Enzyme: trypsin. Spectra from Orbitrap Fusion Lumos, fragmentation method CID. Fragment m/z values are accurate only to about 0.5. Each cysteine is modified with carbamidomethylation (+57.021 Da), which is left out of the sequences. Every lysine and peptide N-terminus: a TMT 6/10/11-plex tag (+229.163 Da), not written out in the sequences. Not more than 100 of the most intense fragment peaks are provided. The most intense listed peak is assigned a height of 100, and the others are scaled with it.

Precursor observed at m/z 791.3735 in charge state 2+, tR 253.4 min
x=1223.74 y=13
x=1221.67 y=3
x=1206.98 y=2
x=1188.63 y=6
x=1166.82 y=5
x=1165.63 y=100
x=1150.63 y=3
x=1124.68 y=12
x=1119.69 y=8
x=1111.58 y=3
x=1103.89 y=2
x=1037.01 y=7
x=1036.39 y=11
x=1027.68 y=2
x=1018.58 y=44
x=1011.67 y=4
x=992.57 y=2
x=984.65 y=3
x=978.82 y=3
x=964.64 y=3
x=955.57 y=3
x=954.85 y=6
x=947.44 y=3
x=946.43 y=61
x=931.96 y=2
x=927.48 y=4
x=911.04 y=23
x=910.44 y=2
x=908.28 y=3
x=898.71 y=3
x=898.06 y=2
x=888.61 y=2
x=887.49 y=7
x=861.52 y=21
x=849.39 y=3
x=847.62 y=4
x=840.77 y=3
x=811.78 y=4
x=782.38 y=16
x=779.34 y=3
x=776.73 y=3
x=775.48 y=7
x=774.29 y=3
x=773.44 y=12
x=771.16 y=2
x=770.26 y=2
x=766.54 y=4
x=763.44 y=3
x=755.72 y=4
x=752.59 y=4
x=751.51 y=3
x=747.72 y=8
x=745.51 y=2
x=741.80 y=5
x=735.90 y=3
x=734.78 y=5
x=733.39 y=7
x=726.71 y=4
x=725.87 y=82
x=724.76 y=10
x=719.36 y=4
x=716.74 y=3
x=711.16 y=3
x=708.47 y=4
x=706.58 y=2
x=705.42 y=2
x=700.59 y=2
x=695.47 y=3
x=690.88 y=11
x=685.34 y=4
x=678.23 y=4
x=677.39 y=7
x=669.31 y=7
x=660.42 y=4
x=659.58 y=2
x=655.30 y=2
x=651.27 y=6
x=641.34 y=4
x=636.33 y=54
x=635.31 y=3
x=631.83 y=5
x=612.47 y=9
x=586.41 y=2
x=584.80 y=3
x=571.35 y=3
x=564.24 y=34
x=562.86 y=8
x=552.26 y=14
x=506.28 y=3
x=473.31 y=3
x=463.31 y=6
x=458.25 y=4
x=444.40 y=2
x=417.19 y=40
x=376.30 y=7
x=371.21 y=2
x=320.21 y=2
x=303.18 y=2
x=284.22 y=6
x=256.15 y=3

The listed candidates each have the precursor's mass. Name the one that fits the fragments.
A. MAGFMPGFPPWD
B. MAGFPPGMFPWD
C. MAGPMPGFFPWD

B, i.e. MAGFPPGMFPWD.

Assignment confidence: very high, 99%
Assigned peaks: y2 320.21 | y3 417.19 | y4 564.24 | y7 849.39 | y8 946.43 | b4 636.33 | b5 733.39 | b7 887.49 | b8 1018.58 | b9 1165.63 | a5 705.42 | precursor-H2O^2 782.38 | b7 iso1 888.61 | y8 iso1 947.44 | b9 iso1 1166.82